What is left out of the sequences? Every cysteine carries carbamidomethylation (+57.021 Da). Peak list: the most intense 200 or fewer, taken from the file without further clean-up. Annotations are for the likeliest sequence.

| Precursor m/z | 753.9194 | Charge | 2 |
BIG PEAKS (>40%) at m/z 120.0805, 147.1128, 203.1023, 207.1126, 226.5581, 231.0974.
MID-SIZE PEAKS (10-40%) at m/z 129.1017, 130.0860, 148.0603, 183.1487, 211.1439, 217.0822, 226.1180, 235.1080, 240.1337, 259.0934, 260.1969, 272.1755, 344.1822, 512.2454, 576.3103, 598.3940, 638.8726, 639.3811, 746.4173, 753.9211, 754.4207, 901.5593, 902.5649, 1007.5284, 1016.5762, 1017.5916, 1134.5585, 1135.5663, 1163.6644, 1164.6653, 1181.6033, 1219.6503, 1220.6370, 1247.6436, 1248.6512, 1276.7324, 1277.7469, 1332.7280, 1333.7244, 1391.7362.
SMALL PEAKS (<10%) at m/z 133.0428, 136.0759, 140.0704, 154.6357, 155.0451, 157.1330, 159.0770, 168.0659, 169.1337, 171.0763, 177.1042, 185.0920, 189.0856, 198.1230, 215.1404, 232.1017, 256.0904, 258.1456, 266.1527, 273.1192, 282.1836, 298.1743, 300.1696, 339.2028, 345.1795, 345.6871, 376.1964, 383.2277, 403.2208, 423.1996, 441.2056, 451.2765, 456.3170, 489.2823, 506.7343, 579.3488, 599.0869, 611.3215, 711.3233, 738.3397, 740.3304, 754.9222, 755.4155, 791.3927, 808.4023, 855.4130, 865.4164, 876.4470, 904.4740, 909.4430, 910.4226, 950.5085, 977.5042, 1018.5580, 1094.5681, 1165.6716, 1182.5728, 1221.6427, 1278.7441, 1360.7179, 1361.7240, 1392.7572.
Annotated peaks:
mz,ion
120.0805,immonium F
129.1017,y1-H2O+
130.0860,y1-NH3+
147.1128,y1+
203.1023,a2+
226.1180,internal PGA
231.0974,b2+
232.1017,b2+ isotope
260.1969,y2+
339.2028,internal PGAI
344.1822,b3+
451.2765,y8++
598.3940,y6+
638.8726,y11++
753.9211,parent++
754.4207,parent++ isotope
754.9222,parent++ 2nd isotope
901.5593,y8+
902.5649,y8+ isotope
909.4430,b7+
1016.5762,y9+
1134.5585,b10+
1135.5663,b10+ isotope
1163.6644,y10+
1164.6653,y10+ isotope
1165.6716,y10+ 2nd isotope
1219.6503,a11+
1247.6436,b11+
1248.6512,b11+ isotope
1276.7324,y11+
1277.7469,y11+ isotope
1278.7441,y11+ 2nd isotope
1332.7280,a12+
1333.7244,a12+ isotope
1360.7179,b12+
1361.7240,b12+ isotope
Peptide call: TELFDFRPGAIIK (0.99)
PTMs: none
Formula: C71H111N17O19
Matched intensity: 52%
Taxon: Fervidobacterium changbaicum
Measured neutral mass: 1505.824 Da
Termini: one end was not made by the enzyme
Residues whose order the peaks leave open: T1-E2, F6-R7, P8-A10

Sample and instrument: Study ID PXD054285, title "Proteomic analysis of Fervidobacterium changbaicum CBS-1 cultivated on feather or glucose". Material from Fervidobacterium changbaicum was analysed. Experimental condition: strain: CBS-1; genome: CP026721. Enzymatic digestion was performed using trypsin. For these measurements the instrument was Orbitrap Exploris 480.